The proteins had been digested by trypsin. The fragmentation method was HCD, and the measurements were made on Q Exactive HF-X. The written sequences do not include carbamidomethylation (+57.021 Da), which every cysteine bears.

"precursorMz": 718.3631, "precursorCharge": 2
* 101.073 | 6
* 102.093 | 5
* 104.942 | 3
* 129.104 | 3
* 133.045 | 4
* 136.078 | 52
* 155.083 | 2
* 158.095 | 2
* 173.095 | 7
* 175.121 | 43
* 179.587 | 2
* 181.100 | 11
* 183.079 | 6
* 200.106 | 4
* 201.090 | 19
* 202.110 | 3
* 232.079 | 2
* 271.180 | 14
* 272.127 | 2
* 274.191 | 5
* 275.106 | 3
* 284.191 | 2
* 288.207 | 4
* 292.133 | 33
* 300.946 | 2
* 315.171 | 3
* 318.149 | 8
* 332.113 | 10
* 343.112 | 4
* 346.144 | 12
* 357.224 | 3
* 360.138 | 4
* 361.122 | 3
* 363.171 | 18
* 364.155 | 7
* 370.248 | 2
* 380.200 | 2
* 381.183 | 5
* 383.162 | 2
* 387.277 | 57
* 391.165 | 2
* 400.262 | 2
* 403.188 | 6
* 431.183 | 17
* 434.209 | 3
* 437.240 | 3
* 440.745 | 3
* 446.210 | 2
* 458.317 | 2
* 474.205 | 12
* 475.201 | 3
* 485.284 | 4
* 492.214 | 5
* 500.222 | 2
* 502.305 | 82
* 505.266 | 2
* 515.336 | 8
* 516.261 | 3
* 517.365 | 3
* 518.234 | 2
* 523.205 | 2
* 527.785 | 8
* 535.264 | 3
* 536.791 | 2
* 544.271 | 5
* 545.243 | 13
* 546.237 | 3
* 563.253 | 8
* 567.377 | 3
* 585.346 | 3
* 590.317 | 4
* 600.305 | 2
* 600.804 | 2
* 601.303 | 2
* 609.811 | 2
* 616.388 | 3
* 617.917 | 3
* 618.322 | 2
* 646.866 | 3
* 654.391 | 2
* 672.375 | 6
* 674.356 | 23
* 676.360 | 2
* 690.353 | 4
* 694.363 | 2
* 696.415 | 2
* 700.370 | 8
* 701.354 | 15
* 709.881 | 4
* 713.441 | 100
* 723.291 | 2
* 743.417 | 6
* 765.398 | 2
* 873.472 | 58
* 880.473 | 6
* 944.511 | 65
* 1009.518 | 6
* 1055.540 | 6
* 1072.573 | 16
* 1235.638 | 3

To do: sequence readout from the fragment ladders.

Converting the precursor at m/z 718.3631 (2+) to neutral mass gives 1434.712 Da.

y ions: C-terminus first, starting mass water plus a proton (19.018):
y1 175.121: +156.103 = R
y2 274.191: +99.070 = V
y3 387.277: +113.086 = L/I
y4 458.317: +71.040 = A
y5 515.336: +57.019 = G
y6 616.388: +101.052 = T
y7 713.441: +97.053 = P
y8 873.472: +160.031 = C(+57.02)
y9 944.511: +71.039 = A
y10 1072.573: +128.062 = Q
y11 1235.638: +163.065 = Y
Last y ion to whole peptide (MH+): 200.08 = a gap that could be A + E

b ladder from the N-terminus, baseline proton = 1.007:
b2 201.090: +200.083 = a gap that could be A + E
b3 364.155: +163.065 = Y
b4 492.214: +128.059 = Q
b5 563.253: +71.039 = A
b6 723.291: +160.038 = C(+57.02)

So far the sequence reads {200.083}YQACPTGALVR, with masses in place of the unread parts. Any L could be I.

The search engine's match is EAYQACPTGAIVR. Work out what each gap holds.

EA accounts for the 200.083 gap (calc. 200.080).
The peptide's calculated mass is 1434.693 Da.

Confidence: very strong, 99%
Peak assignments:
y1+: 175.121
y2+: 274.191
y3+: 387.277
y4+: 458.317
y5+: 515.336
y6+: 616.388
y7+: 713.441
y7++: 357.224
y8+: 873.472
y8++: 437.240
y9+: 944.511
y10+: 1072.573
y10++: 536.791
y11+: 1235.638
y11++: 618.322
b2+: 201.090
b3+: 364.155
b4+: 492.214
b5+: 563.253
b6+: 723.291
y1-NH3+: 158.095
y3-NH3+: 370.248
y7-NH3+: 696.415
y10-NH3+: 1055.540
y10-H2O++: 527.785
y11-NH3++: 609.811
b2-H2O+: 183.079
b3-H2O+: 346.144
b4-H2O+: 474.205
b5-H2O+: 545.243
a2+: 173.095
int QA: 200.106
int AC: 232.079
int YQ: 292.133
int QAC: 360.138
int AYQ: 363.171
int AYQA: 434.209
int YQAC: 523.205
imm(Q): 101.073
imm(C(cam)): 133.045
imm(Y): 136.078